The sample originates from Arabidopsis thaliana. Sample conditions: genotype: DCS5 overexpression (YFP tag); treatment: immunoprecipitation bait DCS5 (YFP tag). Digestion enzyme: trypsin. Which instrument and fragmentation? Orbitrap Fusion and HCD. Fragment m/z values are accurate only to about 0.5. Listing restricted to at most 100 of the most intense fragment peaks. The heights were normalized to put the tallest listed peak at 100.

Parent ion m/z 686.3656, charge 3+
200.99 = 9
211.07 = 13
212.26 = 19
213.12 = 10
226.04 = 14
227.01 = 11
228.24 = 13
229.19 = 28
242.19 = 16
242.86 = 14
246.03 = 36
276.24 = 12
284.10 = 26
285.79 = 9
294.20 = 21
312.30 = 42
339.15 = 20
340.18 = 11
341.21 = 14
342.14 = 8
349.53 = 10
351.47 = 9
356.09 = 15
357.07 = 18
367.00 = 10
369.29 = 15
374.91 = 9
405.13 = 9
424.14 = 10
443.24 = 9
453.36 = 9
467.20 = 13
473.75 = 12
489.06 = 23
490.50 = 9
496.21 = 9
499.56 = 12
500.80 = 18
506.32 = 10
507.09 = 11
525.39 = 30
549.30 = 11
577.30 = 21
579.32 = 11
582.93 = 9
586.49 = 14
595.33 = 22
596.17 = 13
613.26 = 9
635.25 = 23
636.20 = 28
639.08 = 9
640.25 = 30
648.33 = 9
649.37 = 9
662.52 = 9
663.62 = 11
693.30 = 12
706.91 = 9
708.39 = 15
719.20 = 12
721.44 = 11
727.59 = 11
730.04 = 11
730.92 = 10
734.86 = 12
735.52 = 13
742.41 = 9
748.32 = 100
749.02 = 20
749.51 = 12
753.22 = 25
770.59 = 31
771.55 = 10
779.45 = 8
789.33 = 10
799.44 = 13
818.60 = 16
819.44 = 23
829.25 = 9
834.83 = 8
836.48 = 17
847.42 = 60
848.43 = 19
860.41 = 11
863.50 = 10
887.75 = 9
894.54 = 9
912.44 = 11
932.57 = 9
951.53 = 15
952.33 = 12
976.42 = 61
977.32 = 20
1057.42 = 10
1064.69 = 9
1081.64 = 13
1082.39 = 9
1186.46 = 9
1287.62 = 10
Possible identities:
- M[Oxidation]KETEIVEPLTPSVLQNL (prob. 0.99)
Chemical formula: C90H153N21O31S; Bonds covered: 7 of 17; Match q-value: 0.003; Observed mass: 2056.075 Da; Stretches of unproven order: M1-E3, T4-E5, P9-T11, P12-Q16, N17-L18
What each peak is: 246.03 is y2 | 770.59 is y7 | 1081.64 is y10 | 405.13 is b3 | 635.25 is b5 | 748.32 is b6 | 847.42 is b7 | 424.14 is b7^2 | 976.42 is b8 | 1287.62 is b11 | 819.44 is a7 | 771.55 is y7 M+1 | 848.43 is b7 M+1 | 977.32 is b8 M+1